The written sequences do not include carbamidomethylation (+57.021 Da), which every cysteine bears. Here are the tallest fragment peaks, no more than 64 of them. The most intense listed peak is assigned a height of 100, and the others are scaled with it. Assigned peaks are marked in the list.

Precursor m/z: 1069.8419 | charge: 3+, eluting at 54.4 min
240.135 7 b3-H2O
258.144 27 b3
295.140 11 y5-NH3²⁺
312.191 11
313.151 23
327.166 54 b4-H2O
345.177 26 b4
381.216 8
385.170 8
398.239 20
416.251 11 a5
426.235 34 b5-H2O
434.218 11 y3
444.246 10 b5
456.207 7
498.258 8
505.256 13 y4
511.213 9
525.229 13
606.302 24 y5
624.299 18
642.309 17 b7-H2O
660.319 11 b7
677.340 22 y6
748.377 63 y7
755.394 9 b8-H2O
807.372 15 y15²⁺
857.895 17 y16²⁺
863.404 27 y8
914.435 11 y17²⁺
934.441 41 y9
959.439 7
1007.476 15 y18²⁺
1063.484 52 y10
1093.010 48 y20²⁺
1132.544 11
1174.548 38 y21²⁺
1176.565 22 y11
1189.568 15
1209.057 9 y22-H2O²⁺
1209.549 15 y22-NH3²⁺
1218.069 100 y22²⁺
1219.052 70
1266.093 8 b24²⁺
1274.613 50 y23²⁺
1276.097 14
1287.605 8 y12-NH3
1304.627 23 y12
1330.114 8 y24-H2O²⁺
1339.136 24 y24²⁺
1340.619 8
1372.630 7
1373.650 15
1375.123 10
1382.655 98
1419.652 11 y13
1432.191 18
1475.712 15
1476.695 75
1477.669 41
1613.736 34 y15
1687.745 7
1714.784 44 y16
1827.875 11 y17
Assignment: SGLSVSEISYGNWITHGDQIEADAATACVR
Confidence: 99%
Modifications: only the fixed ones | Molecular formula: C136H211N39O49S | Theoretical neutral mass: 3206.4939 Da | Mass error: +3.1 ppm | Bonds covered: 23 of 29 | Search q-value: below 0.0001 | Protein: Potassium channel beta chain (FRAAL5130, Q0RFH3) | Position in protein: 9-38 | Taxon: Frankia alni | Measured neutral mass: 3206.504 Da | Order not fixed by the main ion series: S1-L3, G11-N12, H16-G17, C28-R30

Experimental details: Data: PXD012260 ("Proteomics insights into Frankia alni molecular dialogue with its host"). The analysed material came from Frankia alni ACN14a. Peptides were generated by digestion with trypsin. Tandem mass spectra were obtained on Q Exactive.